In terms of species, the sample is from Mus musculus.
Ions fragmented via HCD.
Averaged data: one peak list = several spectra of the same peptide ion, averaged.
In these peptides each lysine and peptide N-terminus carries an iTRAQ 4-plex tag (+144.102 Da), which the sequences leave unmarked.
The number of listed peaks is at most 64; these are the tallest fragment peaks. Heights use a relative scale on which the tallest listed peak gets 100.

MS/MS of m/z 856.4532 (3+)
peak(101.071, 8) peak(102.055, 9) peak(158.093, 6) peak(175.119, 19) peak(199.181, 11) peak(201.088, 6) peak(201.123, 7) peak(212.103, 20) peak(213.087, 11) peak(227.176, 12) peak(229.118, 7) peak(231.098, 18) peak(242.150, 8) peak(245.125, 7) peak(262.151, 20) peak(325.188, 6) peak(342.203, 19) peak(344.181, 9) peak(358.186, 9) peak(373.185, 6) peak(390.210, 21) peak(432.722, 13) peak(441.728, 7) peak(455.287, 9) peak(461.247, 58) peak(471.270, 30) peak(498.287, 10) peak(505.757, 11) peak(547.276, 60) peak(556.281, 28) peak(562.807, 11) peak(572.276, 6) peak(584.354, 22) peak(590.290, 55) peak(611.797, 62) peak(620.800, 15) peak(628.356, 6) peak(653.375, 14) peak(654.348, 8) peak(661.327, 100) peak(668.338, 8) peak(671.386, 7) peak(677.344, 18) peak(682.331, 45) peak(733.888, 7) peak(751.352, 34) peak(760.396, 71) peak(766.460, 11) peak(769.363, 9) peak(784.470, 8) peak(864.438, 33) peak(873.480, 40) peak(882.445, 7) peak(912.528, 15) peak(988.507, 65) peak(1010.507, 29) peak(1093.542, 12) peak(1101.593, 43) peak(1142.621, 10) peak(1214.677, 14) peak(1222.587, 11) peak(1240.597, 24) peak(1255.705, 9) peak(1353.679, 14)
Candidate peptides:
#1 SGS(+79.97)LLSLQTELLLDLVAEAQSR | 75%
#2 S(+79.97)GSLLSLQTELLLDLVAEAQSR | 25%
Source protein: G-protein-signaling modulator 3 (Gpsm3, Q3U1Z5); Residues: 53-74
Fragment assignments, taking the likeliest candidate: y6 at 661.327 | y7 at 760.396 | y9 at 988.507 | y4 at 461.247 | y5 at 590.290 | b5 at 682.331 | y10 at 1101.593 | y8 at 873.480 | b6-H2O at 751.352 | b7-H2O at 864.438 | b4-H3PO4 at 471.270 | b8 at 1010.507 | b10 at 1240.597 | b5-H3PO4 at 584.354 | y3 at 390.210 | y2 at 262.151 | int(LLD) at 342.203 | y1 at 175.119 | int(TE) at 231.098 | b8-H3PO4 at 912.528 | y11 at 1214.677 | b11 at 1353.679 | int(LL) at 227.176 | b9-H2O at 1093.542 | b10-H2O at 1222.587 | int(TE-H2O) at 213.087 | int(LL-CO) at 199.181 | b10-H3PO4 at 1142.621 | b3-H3PO4 at 358.186 | int(TEL) at 344.181 | b6 at 769.363 | immonium E at 102.055 | b11-H3PO4 at 1255.705 | int(LLLD) at 455.287 | immonium Q at 101.071 | b7-H3PO4 at 784.470 | int(LQ) at 242.150 | int(LD) at 229.118 | b7 at 882.445 | b6-H3PO4 at 671.386 | int(LS) at 201.123 | y2-NH3 at 245.125 | int(AE) at 201.088 | y5-H2O at 572.276 | y1-NH3 at 158.093 | y3-NH3 at 373.185